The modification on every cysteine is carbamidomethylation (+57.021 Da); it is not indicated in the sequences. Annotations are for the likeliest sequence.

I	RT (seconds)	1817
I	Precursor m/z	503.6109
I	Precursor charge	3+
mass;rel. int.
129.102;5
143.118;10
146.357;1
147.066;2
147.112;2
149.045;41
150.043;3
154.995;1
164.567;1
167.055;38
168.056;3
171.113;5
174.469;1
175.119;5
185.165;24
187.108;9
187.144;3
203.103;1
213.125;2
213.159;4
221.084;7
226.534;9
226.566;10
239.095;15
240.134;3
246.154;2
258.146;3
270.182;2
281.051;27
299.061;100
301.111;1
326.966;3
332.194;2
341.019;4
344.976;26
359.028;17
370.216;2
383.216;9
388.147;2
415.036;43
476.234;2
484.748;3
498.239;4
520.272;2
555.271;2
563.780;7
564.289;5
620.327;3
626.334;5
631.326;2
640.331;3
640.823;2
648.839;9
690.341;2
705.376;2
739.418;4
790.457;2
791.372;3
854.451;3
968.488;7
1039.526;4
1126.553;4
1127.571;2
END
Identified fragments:
185.17	a2
648.84	y12++
383.22	y3
563.78	y10++
968.49	y8
626.33	y5
175.12	y1
1039.53	y9
213.16	b2
1126.55	y10
498.24	y4
739.42	y6
484.75	y8++
258.15	int GLS
240.13	int GLS-H2O
854.45	y7
640.33	y12-NH3++
620.33	y11++
370.22	y6++
705.38	y13++
476.23	y8-NH3++
388.15	int SAND
555.27	y10-NH3++
270.18	b3
246.15	y2
520.27	y9++
Ranking:
1. VIGLSANDLKDHAR (0.99)
Calculated mass: 1507.8107 Da; Bond coverage: 13 of 13; Order not fixed by the main ion series: none

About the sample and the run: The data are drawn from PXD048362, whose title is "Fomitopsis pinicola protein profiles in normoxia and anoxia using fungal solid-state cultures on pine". This one is from Fomitopsis pinicola. The digest was prepared with trypsin. The instrument used was Orbitrap Exploris 480.